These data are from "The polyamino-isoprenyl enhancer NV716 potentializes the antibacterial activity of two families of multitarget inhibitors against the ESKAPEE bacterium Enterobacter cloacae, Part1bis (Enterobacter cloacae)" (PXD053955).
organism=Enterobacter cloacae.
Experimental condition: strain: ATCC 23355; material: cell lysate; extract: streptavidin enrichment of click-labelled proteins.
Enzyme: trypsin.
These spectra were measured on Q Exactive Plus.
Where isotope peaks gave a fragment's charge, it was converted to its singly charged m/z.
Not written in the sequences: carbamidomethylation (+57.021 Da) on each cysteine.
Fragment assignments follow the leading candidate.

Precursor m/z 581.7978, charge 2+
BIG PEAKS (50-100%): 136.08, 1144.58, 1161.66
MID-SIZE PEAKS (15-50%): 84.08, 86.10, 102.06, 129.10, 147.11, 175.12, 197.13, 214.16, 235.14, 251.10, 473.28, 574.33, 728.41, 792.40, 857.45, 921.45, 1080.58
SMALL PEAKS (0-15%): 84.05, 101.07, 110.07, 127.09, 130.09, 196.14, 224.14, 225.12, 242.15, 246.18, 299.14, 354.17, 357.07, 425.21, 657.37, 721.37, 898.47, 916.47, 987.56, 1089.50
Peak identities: y1 +R 175.12, y4 +GLQ 473.28, y5 +T 574.33, y6 +M(ox) 721.37, y7 +A 792.40, y8 +E 921.45, b2 +QL 242.15, y6-CH4SO 657.37, y7-CH4SO 728.41, y8-CH4SO 857.45, b2-H2O 224.14, b2-NH3 225.12, b3-NH3 354.17, b4-NH3 425.21, a1 101.07, a2 214.16, imm E-H2O 84.05, imm L/I 86.10, imm E 102.06
Match: QLEAM(ox)TGLQR, 99%
Mods: oxidation on M5
Molecular formula: C47H83N15O17S
Calculated mass: 1161.5812 Da
Mass error: -0.1 ppm
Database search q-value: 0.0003
Species: Enterobacter cloacae
Order taken from the database: Q1-L2, G7-Q9